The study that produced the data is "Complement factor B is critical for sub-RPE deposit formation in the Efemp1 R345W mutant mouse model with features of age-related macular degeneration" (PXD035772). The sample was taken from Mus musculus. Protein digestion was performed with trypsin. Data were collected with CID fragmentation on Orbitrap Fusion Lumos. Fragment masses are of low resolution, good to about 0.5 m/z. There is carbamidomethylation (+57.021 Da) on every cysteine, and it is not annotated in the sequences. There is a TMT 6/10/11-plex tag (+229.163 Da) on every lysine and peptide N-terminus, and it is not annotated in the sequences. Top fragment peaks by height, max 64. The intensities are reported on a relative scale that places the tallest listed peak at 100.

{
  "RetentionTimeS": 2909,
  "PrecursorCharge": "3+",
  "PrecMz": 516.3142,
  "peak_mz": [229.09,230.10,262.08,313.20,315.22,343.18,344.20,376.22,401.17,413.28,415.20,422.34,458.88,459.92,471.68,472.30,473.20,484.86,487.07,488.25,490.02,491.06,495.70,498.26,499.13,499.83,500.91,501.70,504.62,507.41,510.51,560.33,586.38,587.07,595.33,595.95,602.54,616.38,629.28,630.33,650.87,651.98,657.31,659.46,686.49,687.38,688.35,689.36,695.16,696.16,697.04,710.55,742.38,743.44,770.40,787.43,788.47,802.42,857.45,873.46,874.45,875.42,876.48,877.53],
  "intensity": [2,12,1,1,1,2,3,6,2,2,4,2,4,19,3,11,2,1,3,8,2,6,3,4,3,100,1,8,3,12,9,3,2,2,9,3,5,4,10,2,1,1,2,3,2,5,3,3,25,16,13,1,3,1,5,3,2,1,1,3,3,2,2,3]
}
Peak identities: 376.22 is y1, 459.92 is y6++, 602.54 is y9++, 344.20 is b1, 629.28 is b4, 742.38 is b5, 586.38 is b9++, 616.38 is y3-NH3, 686.49 is y4-H2O, 687.38 is y4-NH3, 472.30 is a3, 510.51 is parent-H2O+++, 630.33 is b4 isotope, 743.44 is b5 isotope
Rank 1: NGVELTATRK, 0.95
Theoretical neutral mass: 1545.9244 Da; Matched intensity: 21%; Backbone bonds with an ion: 4 of 9; Source protein: Neuroplastin (Nptn, P97300); Taxon: Mus musculus; Order not shown by the fragments: G2-E4, T6-R9